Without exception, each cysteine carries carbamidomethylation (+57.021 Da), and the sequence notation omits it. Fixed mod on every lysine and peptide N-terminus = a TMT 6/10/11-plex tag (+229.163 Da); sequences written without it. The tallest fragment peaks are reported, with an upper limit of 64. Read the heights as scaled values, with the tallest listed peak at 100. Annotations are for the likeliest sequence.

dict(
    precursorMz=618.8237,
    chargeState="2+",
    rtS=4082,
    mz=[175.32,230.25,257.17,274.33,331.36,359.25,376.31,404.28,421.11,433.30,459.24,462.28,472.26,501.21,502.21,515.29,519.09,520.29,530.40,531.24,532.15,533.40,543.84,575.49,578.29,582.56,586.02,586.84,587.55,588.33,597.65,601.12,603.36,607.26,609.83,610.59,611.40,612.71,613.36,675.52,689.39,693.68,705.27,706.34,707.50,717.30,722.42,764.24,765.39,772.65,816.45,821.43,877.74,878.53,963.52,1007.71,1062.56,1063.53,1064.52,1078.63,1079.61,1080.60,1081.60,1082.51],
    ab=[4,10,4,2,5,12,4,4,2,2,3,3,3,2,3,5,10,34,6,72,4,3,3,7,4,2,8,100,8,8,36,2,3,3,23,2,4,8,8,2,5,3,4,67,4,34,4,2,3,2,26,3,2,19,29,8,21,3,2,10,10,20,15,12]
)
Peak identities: y2 = 274.33, y4 = 520.29, y6 = 706.34, y7 = 821.43, y8 = 878.53, b1 = 359.25, b3 = 531.24, b4 = 588.33, b5 = 717.30, b6 = 816.45, b7 = 963.52, b8 = 1062.56, y2-17 = 257.17, y3-17 = 404.28, a1 = 331.36, prec-18^2 = 609.83, b3 M+1 = 532.15, y6 M+1 = 707.50, b8 M+1 = 1063.53
Match: EGDGEVFVR
Confidence in the match: 0.99
Other possibilities: none close
Molecular formula: C51[13C]4H86N13[15N]O18
Error: -1.7 ppm
Bonds covered: 8 of 8
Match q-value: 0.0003
Protein: Importin subunit alpha-1a (PAPYR_1830, A0ABQ8UVE2)
Organism: Paratrimastix pyriformis
Observed mass: 1235.633 Da
Order taken from the database: none

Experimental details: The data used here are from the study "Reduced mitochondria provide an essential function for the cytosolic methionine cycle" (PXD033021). The analysed material came from Paratrimastix pyriformis. Sample conditions: material: cells; tmt channels: differential centrifugation subcellular fractions (LOPIT). Proteins were subjected to digestion with trypsin. Instrument: Orbitrap Fusion (fragmentation by CID). MS2 resolution: low (0.5 m/z tolerance).